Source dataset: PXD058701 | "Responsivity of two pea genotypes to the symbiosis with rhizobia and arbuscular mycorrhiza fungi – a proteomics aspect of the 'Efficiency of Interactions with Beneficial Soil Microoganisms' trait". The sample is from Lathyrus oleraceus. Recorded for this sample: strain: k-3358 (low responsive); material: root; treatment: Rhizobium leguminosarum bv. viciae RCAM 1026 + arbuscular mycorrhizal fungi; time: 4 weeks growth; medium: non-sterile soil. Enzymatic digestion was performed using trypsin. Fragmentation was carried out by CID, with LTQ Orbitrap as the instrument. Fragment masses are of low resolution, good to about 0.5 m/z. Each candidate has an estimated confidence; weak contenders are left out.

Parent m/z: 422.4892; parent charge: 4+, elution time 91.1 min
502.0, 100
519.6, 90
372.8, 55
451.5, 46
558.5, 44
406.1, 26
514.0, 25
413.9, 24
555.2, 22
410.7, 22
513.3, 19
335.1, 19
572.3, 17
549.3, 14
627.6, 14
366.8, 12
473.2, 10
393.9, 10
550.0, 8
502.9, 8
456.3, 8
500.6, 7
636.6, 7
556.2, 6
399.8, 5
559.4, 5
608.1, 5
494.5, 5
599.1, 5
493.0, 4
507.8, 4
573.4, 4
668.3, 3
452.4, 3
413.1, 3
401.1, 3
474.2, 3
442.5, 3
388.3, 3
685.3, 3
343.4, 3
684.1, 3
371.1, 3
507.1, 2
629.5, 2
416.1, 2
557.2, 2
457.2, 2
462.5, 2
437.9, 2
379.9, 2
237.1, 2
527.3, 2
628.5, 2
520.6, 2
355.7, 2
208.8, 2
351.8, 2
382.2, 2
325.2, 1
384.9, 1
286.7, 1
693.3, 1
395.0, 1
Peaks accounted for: y8^2 = 451.5 | y9^2 +T = 502.0 | y9^3 = 335.1 | y10^2 +L = 558.5 | y10^3 = 372.8 | y11^2 +V = 608.1 | y15^3 = 519.6 | b5 = 473.2 | b6 +V = 572.3 | b7 +L = 685.3 | b8^2 +T = 393.9 | y10-H2O^2 = 549.3 | b6-NH3 = 555.2 | b7-NH3 = 668.3 | b13-H2O^2 or y12-H2O^2 = 627.6 | b5 iso1 = 474.2 | b6-NH3 iso1 = 556.2 | b6 iso1 = 573.4
Best hit: MGNIGVLTGNKGEIRK (very strong)
PTMs: none | Molecular formula: C71H127N23O22S | Monoisotopic mass: 1685.9247 Da | Precursor mass error: +1.8 ppm | Explained intensity: 65% | Cleavages seen: 5 of 15 | Neutral mass: 1685.928 Da